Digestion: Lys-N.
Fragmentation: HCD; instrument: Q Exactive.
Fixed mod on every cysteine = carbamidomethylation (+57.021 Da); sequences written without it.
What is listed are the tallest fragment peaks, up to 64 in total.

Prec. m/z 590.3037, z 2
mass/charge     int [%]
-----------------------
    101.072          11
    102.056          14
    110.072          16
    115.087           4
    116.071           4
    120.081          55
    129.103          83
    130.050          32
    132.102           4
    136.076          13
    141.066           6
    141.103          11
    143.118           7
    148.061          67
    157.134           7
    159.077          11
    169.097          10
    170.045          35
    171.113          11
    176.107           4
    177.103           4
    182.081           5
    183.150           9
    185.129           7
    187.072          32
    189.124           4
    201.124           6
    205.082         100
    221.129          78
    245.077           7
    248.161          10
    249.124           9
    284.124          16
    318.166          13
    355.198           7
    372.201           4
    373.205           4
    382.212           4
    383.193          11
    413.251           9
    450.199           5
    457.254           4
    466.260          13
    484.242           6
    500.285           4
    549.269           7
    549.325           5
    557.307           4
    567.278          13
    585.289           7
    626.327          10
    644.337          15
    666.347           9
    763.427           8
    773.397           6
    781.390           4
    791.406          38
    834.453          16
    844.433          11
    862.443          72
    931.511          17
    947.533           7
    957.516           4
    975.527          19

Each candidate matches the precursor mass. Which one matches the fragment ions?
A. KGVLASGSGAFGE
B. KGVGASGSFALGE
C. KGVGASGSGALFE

Answer: B
Ion matches (b and y): 3 for A, 10 for B and 5 for C.

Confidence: 99%
Matched peaks:
148.061,y1
205.082,y2
318.166,y3
413.251,b5
500.285,b6
557.307,b7
644.337,b8
791.406,b9
862.443,b10
975.527,b11
130.050,y1-H2O
187.072,y2-H2O
169.097,b2-NH3
626.327,b8-H2O
773.397,b9-H2O
844.433,b10-H2O
957.516,b11-H2O
834.453,a10
947.533,a11
141.066,int. AS-H2O
143.118,int. LG-CO
157.134,int. AL-CO
159.077,int. AS
171.113,int. LG
185.129,int. AL
102.056,E immonium
120.081,F immonium